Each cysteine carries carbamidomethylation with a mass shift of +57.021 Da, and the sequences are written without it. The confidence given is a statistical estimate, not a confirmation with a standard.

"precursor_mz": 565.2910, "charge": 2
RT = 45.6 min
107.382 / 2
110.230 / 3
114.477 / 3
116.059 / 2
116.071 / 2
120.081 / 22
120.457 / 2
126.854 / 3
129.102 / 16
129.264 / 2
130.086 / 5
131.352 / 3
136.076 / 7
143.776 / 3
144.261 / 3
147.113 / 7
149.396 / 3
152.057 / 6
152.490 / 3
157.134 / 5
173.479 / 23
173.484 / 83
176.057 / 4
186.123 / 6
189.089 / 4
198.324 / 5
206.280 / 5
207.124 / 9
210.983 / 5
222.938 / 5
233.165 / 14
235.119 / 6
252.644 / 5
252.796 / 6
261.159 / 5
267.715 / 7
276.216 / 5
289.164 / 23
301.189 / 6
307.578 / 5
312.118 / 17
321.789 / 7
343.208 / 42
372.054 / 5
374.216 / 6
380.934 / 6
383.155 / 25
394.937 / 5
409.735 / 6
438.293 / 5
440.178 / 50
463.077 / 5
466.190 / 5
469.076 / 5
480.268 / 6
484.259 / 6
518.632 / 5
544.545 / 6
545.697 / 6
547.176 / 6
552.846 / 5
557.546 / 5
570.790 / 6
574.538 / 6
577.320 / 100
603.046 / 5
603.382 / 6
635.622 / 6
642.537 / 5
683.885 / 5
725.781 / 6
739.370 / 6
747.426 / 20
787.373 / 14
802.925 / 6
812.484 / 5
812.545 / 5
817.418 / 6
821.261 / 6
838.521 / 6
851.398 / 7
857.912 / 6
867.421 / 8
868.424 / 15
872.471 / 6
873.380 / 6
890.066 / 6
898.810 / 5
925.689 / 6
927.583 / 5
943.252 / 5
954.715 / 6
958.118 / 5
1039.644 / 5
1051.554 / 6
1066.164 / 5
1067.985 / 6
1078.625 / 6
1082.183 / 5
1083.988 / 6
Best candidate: [Gln->pyro-Glu]-QEAAGLPHPAR (prob. 99%)
Mods: cyclisation to pyroglutamate on the N-terminus; Elemental formula: C49H76N16O15; Calculated mass: 1128.5676 Da; Cleavages seen: 6 of 10; Taxon: Chlamydomonas reinhardtii; Observed mass: 1128.567 Da
Peak annotations: {"y5²⁺": 289.164, "b3": 312.118, "y3": 343.208, "y7²⁺": 374.216, "b4": 383.155, "y8²⁺": 409.735, "b5": 440.178, "y4": 480.268, "y5": 577.320, "y7": 747.426, "b8": 787.373, "y9-NH3": 872.471}

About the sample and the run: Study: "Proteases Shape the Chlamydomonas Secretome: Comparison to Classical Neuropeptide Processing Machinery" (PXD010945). In terms of species, the sample is from Chlamydomonas reinhardtii. Conditions of this sample: material: soluble secretome of mating gametes; extract: SDS-PAGE gel slice, tryptic digest. Protein cleavage by trypsin. The instrument in this experiment was Orbitrap Fusion; ions were fragmented by HCD.